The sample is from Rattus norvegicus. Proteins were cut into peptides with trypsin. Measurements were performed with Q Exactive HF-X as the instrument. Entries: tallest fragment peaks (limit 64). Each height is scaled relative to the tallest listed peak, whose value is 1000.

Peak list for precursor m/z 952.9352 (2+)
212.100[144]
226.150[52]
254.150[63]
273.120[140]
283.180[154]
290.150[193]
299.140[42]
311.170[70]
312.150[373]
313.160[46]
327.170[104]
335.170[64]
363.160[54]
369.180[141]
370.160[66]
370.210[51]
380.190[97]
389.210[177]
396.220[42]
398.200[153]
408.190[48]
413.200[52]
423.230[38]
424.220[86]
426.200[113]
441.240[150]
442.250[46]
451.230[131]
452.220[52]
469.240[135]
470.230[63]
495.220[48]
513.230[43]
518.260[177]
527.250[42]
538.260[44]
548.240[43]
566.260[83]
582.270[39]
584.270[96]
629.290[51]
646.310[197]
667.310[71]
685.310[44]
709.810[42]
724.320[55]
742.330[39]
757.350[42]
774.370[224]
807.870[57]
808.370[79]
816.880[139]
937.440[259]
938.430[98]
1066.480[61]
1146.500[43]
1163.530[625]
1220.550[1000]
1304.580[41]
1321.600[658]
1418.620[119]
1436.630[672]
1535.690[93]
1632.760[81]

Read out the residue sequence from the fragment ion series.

Converting the precursor at m/z 952.9352 (2+) to neutral mass gives 1903.856 Da.

y-ion ladder, read starting at the C-terminus, from H2O plus a proton (19.018):
y2 290.150: +271.132 = a gap that may be D + R (this step gives no order)
y3 389.210: +99.060 = V
y4 518.260: +129.050 = E
y5 646.310: +128.050 = Q
y6 774.370: +128.060 = Q
y7 937.440: +163.070 = Y
y8 1066.480: +129.040 = E
y9 1163.530: +97.050 = P
y10 1220.550: +57.020 = G
y11 1321.600: +101.050 = T
y12 1436.630: +115.030 = D
y13 1535.690: +99.060 = V
y14 1632.760: +97.070 = P
What remains between the final y ion and the whole peptide (MH+)? 272.10 = an unread stretch

Reading from the N-terminal end, the b series starts at a proton (1.007):
b ion 273.120: +272.113 = an unread stretch
b ion 469.240: +196.120 = a gap that may be P + V (this step gives no order)
b ion 584.270: +115.030 = D
b ion 685.310: +101.040 = T
b ion 742.330: +57.020 = G

Reading, N- to C-terminus: <gap 272.113>PVDTGPEYQQEV<gap 271.132> (unresolved stretches are given as masses).

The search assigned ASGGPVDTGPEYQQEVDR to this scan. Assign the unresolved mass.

272.113 Da is ASGG, whose residues add up to 272.112.
271.132 Da is DR, whose residues add up to 271.128.
Whole peptide: calculated 1903.855 Da, measured 1903.856.

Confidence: 99%
Ions assigned: 290.150 is y2; 389.210 is y3; 518.260 is y4; 646.310 is y5; 774.370 is y6; 937.440 is y7; 1066.480 is y8; 1163.530 is y9; 582.270 is y9^2; 1220.550 is y10; 1321.600 is y11; 1436.630 is y12; 1535.690 is y13; 1632.760 is y14; 816.880 is y14^2; 273.120 is b4; 469.240 is b6; 584.270 is b7; 685.310 is b8; 742.330 is b9; 629.290 is y5-NH3; 757.350 is y6-NH3; 1146.500 is y9-NH3; 1304.580 is y11-NH3; 1418.620 is y12-H2O; 709.810 is y12-H2O^2; 807.870 is y14-H2O^2; 808.370 is y14-NH3^2; 451.230 is b6-H2O; 566.260 is b7-H2O; 667.310 is b8-H2O; 724.320 is b9-H2O; 254.150 is int GPV; 311.170 is int GGPV; 413.200 is int PVDT